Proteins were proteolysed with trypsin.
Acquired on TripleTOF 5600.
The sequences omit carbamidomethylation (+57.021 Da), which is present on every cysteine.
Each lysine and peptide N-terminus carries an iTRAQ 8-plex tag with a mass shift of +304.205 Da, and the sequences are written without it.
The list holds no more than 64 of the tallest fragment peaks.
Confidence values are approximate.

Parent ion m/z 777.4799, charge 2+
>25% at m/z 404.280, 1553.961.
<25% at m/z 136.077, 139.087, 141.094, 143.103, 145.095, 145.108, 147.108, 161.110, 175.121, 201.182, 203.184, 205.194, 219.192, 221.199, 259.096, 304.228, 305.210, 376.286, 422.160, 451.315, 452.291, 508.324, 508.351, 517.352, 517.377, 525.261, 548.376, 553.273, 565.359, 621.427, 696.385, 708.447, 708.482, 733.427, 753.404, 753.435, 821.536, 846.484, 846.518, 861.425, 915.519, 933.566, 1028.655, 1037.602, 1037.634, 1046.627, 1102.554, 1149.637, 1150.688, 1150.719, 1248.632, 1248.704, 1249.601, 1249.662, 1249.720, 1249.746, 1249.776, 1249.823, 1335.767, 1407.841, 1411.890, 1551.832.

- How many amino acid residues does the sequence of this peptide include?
  A total of 9 residues.

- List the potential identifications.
  1. VLSEISLGK, probability 0.99

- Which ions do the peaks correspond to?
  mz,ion
305.210,cleaved tag
376.286,a1
404.280,b1
451.315,y1
517.352,b2
621.427,y3
708.447,y4
733.427,b4
821.536,y5
846.518,b5
933.566,b6
1037.602,y7
1046.627,b7
1150.688,y8
1553.961,precursor

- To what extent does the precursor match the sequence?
  The calculated m/z comes out at 777.4898, for an error of -12.7 ppm.

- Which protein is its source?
  Uncharacterized protein (Ahy_B06g080530, A0A444YI88), residues 177 to 185.